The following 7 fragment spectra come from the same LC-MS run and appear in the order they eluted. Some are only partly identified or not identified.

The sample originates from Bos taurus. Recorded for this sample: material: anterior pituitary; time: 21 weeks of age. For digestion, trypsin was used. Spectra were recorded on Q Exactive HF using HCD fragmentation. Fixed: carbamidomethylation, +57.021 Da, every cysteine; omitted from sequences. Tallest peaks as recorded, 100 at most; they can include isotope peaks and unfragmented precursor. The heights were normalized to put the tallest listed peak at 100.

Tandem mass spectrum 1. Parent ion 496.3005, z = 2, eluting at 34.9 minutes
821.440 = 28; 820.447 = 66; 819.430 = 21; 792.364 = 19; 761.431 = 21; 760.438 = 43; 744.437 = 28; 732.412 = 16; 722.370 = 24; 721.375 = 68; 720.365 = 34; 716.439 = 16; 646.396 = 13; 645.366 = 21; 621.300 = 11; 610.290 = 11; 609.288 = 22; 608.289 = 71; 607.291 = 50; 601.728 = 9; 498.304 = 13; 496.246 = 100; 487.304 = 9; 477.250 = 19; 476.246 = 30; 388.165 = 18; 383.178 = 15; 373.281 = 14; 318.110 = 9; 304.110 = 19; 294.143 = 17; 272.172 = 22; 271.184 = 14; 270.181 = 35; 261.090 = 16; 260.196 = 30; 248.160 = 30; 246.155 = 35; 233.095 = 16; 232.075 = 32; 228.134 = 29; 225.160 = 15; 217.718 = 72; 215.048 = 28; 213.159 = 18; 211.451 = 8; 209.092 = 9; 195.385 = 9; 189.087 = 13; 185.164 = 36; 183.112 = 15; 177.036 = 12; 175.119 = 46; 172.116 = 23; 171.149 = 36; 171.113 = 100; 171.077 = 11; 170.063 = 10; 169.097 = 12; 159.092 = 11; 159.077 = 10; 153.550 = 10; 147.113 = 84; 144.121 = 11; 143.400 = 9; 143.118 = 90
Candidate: unknown

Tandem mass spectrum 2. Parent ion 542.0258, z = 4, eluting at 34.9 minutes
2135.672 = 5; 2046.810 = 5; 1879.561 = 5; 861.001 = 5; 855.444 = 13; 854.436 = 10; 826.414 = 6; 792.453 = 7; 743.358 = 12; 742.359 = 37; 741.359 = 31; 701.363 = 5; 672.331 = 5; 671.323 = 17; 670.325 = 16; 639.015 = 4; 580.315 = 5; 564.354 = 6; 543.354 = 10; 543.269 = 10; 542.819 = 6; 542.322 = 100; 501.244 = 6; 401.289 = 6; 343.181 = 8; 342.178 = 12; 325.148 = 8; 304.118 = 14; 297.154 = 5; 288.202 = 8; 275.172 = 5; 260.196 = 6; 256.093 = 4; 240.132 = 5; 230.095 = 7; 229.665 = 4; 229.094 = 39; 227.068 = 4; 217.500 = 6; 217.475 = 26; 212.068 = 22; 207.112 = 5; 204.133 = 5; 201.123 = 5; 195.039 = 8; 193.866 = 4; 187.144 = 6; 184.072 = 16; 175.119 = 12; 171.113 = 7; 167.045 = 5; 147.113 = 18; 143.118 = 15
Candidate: unknown

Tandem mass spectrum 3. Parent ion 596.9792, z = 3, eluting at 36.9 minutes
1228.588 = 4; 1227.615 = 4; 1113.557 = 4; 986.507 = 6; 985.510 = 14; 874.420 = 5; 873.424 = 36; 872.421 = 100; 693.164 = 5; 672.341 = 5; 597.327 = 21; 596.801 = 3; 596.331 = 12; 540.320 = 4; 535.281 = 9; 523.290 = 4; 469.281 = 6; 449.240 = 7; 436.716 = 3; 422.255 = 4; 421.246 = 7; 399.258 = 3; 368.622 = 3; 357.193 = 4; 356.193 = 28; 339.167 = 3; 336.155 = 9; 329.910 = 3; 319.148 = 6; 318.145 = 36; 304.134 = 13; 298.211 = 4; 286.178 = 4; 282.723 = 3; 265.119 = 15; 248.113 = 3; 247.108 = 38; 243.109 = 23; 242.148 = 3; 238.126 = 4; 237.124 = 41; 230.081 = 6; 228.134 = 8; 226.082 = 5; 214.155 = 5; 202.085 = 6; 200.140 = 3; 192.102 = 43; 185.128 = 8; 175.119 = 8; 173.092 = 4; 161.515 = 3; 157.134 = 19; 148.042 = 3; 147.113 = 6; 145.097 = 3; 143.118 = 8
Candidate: none found

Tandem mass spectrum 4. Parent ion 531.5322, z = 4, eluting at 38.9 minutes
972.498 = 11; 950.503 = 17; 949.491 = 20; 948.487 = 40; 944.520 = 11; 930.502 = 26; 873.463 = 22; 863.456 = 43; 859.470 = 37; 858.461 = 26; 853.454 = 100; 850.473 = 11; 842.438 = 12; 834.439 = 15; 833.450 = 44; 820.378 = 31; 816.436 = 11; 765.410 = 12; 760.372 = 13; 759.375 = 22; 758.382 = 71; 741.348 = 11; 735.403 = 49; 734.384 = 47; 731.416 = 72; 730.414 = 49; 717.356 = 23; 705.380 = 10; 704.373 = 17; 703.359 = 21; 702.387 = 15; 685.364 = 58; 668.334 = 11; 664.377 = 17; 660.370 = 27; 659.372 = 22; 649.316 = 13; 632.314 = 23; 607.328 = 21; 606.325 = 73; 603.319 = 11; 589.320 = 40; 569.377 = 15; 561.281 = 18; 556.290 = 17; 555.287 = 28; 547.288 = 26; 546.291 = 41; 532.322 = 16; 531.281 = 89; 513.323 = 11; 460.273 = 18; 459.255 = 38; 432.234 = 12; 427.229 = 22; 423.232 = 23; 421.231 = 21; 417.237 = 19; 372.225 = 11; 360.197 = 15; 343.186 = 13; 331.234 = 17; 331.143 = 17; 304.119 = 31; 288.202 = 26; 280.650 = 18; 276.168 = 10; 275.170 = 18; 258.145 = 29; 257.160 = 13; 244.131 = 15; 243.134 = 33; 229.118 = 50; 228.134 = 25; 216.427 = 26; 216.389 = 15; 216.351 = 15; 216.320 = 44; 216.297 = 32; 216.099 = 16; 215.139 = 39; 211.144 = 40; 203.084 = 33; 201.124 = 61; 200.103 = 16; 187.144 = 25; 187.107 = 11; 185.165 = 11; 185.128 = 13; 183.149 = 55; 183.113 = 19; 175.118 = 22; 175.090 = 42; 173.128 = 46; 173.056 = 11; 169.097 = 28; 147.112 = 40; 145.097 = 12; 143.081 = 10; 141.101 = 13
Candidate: GDLPREPLTATTLPDRDQK
How sure: 60%
Assigned peaks: 853.454 is y7-H2O, 758.382 is y6, 546.291 is y4, 147.112 is y1, 258.145 is a3, 858.461 is b16-H2O++, 427.229 is y7-H2O++, 275.170 is y2, 257.160 is y2-H2O, 668.334 is b6, 741.348 is y6-NH3, 972.498 is y8, 173.056 is b2
Likely co-fragmented peptide: LDVQFSGPAK, 2+, precursor 531.29. Ions: 229.118 is b2, 372.225 is y4, 459.255 is y5, 606.325 is y6, 734.384 is y7, 833.450 is y8

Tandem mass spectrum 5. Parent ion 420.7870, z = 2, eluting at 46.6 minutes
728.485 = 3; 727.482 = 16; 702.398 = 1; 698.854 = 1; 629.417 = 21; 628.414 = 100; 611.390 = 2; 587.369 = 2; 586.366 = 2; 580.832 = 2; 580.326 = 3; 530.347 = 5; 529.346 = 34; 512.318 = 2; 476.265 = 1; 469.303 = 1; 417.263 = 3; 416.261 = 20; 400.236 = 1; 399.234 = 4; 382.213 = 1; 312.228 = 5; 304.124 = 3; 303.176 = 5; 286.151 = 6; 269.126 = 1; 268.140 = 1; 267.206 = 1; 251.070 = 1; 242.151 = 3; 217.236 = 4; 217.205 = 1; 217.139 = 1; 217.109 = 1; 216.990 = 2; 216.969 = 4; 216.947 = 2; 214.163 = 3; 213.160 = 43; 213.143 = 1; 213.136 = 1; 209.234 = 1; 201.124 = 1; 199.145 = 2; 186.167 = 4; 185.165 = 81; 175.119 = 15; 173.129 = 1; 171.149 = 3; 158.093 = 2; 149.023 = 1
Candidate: IVVLLQR
How sure: 95%
Elemental formula: C39H73N11O9
Theoretical neutral mass: 839.5593 Da
Matched intensity: 90%
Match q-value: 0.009
Assigned peaks: 628.414 is y5, 185.165 is a2, 213.160 is b2, 529.346 is y4, 629.417 is y5 M+1, 416.261 is y3, 727.482 is y6, 175.119 is y1, 286.151 is y2-NH3, 530.347 is y4 M+1, 312.228 is b3, 303.176 is y2, 186.167 is a2 M+1, 399.234 is y3-NH3, 728.485 is y6 M+1, 242.151 is int LQ, 171.149 is int VV-CO, 417.263 is y3 M+1, 214.163 is b2 M+1, 611.390 is y5-NH3, 512.318 is y4-NH3, 199.145 is int VV, 158.093 is y1-NH3, 400.236 is y3-NH3 M+1

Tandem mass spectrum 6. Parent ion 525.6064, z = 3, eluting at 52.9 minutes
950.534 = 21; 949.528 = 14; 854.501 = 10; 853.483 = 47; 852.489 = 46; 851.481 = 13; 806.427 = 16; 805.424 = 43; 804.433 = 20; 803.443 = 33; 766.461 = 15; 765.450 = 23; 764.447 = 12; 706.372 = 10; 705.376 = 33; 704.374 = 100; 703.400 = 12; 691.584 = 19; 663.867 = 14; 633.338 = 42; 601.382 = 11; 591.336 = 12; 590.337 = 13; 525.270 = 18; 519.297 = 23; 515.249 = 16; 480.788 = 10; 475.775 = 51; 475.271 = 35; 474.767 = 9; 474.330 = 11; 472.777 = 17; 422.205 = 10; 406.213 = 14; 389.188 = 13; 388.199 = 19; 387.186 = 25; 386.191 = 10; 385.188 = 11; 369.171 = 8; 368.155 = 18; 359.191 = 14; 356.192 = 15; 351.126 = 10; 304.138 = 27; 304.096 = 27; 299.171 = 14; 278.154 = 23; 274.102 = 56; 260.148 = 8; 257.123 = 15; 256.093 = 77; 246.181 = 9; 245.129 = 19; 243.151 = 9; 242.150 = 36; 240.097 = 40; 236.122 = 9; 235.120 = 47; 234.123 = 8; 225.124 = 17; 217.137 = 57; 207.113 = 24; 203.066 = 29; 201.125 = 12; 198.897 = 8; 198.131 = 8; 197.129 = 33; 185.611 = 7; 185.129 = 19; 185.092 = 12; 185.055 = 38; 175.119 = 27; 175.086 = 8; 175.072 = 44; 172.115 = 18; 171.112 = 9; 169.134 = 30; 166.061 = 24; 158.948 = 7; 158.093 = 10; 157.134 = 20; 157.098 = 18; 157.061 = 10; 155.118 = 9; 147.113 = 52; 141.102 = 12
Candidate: none found

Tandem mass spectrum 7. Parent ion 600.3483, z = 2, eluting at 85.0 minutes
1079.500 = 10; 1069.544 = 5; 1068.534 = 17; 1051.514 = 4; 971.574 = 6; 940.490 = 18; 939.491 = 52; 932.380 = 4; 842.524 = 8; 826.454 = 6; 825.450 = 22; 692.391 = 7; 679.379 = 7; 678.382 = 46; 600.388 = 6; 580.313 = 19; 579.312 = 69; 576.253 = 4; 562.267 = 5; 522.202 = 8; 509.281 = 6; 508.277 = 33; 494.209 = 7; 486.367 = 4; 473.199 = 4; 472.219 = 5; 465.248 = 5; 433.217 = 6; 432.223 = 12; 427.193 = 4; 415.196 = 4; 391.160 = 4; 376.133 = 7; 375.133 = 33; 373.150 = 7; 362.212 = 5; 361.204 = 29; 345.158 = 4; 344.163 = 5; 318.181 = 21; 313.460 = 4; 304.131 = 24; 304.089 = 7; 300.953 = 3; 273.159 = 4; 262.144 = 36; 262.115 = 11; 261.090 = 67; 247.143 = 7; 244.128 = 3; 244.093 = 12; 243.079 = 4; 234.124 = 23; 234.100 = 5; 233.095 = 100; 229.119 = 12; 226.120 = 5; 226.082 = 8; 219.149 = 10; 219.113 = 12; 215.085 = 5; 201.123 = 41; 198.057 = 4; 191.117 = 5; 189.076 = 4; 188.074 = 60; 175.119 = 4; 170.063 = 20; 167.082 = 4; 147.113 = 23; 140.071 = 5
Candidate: DLEDLQILIK
How sure: 25%
Assigned peaks: 201.123 is a2, 147.113 is y1, 229.119 is b2, 842.524 is y7, 971.574 is y8, 486.367 is y4